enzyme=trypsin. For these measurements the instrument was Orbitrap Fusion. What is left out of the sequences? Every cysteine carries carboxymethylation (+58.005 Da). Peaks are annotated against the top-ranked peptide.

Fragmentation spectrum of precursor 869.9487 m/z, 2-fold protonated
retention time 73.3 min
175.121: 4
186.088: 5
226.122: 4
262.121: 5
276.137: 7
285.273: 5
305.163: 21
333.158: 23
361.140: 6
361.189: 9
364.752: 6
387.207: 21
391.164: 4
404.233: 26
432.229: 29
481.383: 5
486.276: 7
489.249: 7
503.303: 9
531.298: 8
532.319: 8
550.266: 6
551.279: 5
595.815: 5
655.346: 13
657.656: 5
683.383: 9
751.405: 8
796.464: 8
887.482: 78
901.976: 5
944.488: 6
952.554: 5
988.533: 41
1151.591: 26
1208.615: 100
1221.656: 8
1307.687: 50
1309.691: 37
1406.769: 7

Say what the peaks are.
- y1, 175.121
- y8, 887.482
- y9, 988.533
- y10, 1151.591
- y11, 1208.615
- y12, 1307.687
- y13, 1406.769
- b3, 186.088
- b4, 333.158
- b5, 432.229
- b6, 531.298
- y2-NH3, 305.163
- y11-H2O²⁺, 595.815
- a5, 404.233
- a6, 503.303
- internal GGF, 262.121
- internal GGFV, 361.189

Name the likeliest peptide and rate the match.
AGGFVVGYTPSGNPIFR [firm]

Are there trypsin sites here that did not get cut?
No site was missed.